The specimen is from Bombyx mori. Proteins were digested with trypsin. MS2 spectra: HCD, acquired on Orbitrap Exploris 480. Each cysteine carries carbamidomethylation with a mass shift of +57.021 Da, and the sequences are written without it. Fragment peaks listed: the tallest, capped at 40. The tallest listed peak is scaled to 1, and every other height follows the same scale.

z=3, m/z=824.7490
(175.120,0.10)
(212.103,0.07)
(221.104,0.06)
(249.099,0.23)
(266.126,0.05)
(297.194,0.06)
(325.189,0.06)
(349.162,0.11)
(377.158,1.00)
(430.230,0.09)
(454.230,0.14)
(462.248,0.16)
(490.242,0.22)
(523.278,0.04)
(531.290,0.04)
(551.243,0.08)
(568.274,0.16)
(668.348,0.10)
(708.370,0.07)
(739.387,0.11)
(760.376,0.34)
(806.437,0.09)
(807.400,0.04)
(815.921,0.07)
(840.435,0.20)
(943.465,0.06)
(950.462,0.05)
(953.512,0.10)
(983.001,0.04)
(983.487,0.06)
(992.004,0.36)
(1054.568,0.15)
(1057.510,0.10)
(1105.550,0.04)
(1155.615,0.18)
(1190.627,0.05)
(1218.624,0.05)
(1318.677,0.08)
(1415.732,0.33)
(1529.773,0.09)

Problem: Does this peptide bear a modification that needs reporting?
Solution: Affirmative: cyclisation to pyroglutamate on the N-terminus.

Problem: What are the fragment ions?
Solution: {"y1": 175.120, "internal NP": 212.103, "a2": 221.104, "b2": 249.099, "internal HQ": 266.126, "internal IPGG": 325.189, "a3": 349.162, "b3": 377.158, "internal LENP": 454.230, "a4": 462.248, "b4": 490.242, "y4": 531.290, "internal PGGLEN": 568.274, "y5": 668.348, "y12^2": 708.370, "y6": 739.387, "y7": 840.435, "b9": 943.465, "y8": 953.512, "y18-H2O^2": 983.001, "y18-NH3^2": 983.487, "y18^2": 992.004, "y9": 1054.568, "b10": 1057.510, "y10": 1155.615, "y11": 1318.677, "y12": 1415.732, "y13": 1529.773}

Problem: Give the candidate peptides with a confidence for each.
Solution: [Gln->pyro-Glu]-QHQIPGGLENPYTTLTAHELNR
Probability correct: 0.99

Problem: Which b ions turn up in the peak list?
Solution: b2, b3, b4, b9 and b10.

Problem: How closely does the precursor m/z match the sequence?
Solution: Calculated m/z 824.7471 implies an error of +2.4 ppm.

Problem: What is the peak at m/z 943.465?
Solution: The peak at m/z 943.465 comes from b9, that is, the first 9 residues (QHQIPGGLE), charge 1+.

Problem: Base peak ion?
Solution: At m/z 377.158: b3, corresponding to the first 3 residues (QHQ), charge 1+.